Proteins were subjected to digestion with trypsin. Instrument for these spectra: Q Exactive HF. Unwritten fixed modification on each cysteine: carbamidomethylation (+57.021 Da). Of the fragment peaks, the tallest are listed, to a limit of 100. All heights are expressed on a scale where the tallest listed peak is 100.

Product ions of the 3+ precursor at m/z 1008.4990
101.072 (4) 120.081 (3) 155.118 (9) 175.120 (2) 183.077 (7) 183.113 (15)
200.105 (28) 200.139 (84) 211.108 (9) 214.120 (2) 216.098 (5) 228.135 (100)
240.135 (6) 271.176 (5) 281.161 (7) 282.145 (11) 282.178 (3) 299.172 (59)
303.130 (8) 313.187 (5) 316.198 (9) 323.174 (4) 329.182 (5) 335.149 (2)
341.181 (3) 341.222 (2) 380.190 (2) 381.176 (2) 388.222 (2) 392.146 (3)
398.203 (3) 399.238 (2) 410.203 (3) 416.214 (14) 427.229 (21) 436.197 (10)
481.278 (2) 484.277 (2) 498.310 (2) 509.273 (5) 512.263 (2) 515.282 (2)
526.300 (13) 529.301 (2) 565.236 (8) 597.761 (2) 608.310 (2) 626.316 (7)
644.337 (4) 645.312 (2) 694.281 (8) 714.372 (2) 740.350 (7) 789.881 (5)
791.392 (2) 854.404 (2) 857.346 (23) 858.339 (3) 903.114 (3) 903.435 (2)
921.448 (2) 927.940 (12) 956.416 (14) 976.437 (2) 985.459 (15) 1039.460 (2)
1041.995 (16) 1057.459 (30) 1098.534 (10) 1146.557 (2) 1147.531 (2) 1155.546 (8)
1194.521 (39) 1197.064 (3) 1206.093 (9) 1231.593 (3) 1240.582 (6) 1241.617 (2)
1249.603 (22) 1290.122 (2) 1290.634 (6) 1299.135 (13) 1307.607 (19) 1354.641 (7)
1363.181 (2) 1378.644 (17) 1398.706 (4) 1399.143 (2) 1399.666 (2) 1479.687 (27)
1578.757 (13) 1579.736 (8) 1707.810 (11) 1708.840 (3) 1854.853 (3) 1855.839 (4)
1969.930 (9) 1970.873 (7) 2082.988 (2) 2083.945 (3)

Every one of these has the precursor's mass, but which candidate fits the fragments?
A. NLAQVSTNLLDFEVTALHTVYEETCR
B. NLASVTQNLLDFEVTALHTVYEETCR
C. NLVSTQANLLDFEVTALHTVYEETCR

A: NLAQVSTNLLDFEVTALHTVYEETCR. Matched b and y ions by option: 35 for A, 31 for B and 30 for C.

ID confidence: 99%
Annotated peaks: 101.072 = immonium Q; 120.081 = immonium F; 175.120 = y1; 200.105 = internal AQ; 200.139 = a2; 211.108 = b2-NH3; 216.098 = internal TN; 228.135 = b2; 271.176 = a3; 281.161 = b3-H2O; 282.145 = b3-NH3; 299.172 = b3; 303.130 = internal STN; 313.187 = internal LAQ; 329.182 = internal TNL; 335.149 = y2; 341.222 = internal NLL; 392.146 = internal DFE; 399.238 = a4; 410.203 = b4-NH3; 416.214 = internal QVST; 427.229 = b4; 436.197 = y3; 509.273 = b5-NH3; 526.300 = b5; 565.236 = y4; 597.761 = y9^2; 645.312 = y10-H2O^2; 694.281 = y5; 714.372 = b7; 740.350 = y12^2; 789.881 = y13^2; 854.404 = y14^2; 857.346 = y6; 927.940 = y15^2; 956.416 = y7; 976.437 = y16-H2O^2; 985.459 = y16^2; 1039.460 = y8-H2O; 1041.995 = y17^2; 1057.459 = y8; 1098.534 = y18^2; 1146.557 = y19-H2O^2; 1155.546 = y19^2; 1194.521 = y9; 1197.064 = y20-H2O^2; 1206.093 = y20^2; 1240.582 = y21-H2O^2; 1249.603 = y21^2; 1290.122 = y22-H2O^2; 1290.634 = y22-NH3^2; 1299.135 = y22^2; 1307.607 = y10; 1354.641 = y23-NH3^2; 1363.181 = y23^2; 1378.644 = y11; 1479.687 = y12; 1578.757 = y13; 1707.810 = y14; 1854.853 = y15; 1969.930 = y16; 2082.988 = y17